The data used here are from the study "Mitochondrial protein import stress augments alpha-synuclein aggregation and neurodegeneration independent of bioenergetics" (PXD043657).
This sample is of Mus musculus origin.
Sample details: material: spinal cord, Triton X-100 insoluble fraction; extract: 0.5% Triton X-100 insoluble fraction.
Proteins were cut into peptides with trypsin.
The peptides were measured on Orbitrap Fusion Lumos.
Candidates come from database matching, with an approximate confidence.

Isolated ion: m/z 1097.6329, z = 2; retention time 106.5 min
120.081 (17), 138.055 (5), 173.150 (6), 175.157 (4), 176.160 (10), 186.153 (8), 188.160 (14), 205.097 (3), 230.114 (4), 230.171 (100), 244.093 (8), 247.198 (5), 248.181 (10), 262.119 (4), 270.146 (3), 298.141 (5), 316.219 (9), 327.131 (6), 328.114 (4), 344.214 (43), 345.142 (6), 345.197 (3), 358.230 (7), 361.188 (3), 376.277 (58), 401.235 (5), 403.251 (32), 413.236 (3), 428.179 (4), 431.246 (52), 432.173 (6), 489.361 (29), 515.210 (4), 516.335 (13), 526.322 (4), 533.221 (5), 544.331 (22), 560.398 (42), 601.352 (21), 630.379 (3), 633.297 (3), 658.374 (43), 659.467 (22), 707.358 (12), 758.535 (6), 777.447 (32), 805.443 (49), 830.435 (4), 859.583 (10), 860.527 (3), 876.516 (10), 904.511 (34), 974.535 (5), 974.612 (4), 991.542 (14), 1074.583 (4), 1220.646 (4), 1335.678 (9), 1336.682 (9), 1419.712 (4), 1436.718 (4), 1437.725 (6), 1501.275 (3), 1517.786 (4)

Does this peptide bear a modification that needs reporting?
Yes. Reportable: a TMT 6/10/11-plex tag on the N-terminus and a TMT 6/10/11-plex tag on K17.

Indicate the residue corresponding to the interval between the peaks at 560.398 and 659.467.
Between the peaks lies a gap of 99.069, matching valine (V), for which the residue mass is 99.068.

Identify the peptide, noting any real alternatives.
1. (+229.16)-NSLGGFVSTQDTVVALK(+229.16) [99%]

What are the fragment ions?
120.081 [immonium F], 205.097 [int. GF], 230.114 [int. TQ], 230.171 [cleaved tag], 244.093 [int. QD], 262.119 [int. GGF], 316.219 [a1+], 327.131 [int. TQD-H2O], 344.214 [b1+], 345.142 [int. TQD], 361.188 [int. GGFV], 376.277 [y1+], 403.251 [a2+], 413.236 [b2-H2O+], 431.246 [b2+], 432.173 [int. STQD], 489.361 [y2+], 516.335 [a3+], 526.322 [b3-H2O+], 544.331 [b3+], 560.398 [y3+], 601.352 [b4+], 630.379 [a5+], 658.374 [b5+], 659.467 [y4+], 758.535 [y5+], 777.447 [a6+], 805.443 [b6+], 859.583 [y6+], 876.516 [a7+], 904.511 [b7+], 974.612 [y7+], 991.542 [b8+], 1074.583 [b9-H2O+], 1220.646 [b10+], 1335.678 [b11+], 1336.682 [b11+ M+1], 1436.718 [b12+], 1437.725 [b12+ M+1], 1517.786 [b13-H2O+]

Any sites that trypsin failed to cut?
None were missed.